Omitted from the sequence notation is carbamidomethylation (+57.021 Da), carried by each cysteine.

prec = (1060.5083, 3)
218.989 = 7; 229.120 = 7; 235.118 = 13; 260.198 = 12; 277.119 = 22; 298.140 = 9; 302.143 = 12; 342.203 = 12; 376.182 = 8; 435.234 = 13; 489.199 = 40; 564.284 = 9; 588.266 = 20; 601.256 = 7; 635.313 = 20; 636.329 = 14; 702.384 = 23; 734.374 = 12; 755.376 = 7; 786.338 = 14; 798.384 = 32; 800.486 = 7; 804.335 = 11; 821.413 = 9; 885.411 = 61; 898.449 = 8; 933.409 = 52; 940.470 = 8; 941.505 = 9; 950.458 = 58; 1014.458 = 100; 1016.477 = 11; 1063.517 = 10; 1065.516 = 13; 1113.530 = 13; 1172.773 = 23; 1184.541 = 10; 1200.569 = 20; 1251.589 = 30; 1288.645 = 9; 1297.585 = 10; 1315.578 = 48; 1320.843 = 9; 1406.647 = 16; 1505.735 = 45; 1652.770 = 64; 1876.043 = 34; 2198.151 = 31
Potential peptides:
#1 [Gln->pyro-Glu]-QTFEVDTFKPFTVEIVDSVESYAEM[Oxidation]LR	high
Cleavages seen: 13 of 26
Measured neutral mass: 3178.503 Da
Explained peaks: 435.234 y3+, 564.284 y4+, 635.313 y5+, 798.384 y6+, 885.411 y7+, 1014.458 y8+, 1113.530 y9+, 1200.569 y10+, 1315.578 y11+, 489.199 b4+, 588.266 b5+, 804.335 b7+, 1652.770 b14+, 821.413 y7-CH4SO+, 950.458 y8-CH4SO+, 1251.589 y11-CH4SO+, 1297.585 y11-H2O+, 755.376 y13-H2O++, 786.338 b7-H2O+, 933.409 b8-H2O+, 1406.647 b12-H2O+, 1505.735 b13-H2O+, 229.120 internal EV, 277.119 internal FE, 342.203 internal VEI

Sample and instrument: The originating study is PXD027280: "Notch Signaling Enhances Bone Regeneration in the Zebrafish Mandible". The sample was sourced from Danio rerio. Experimental condition: material: regenerating mandible tissue. Proteolysis was carried out with trypsin. The instrument was Q Exactive HF. The software merged each recognised isotope cluster into one peak at charge 1.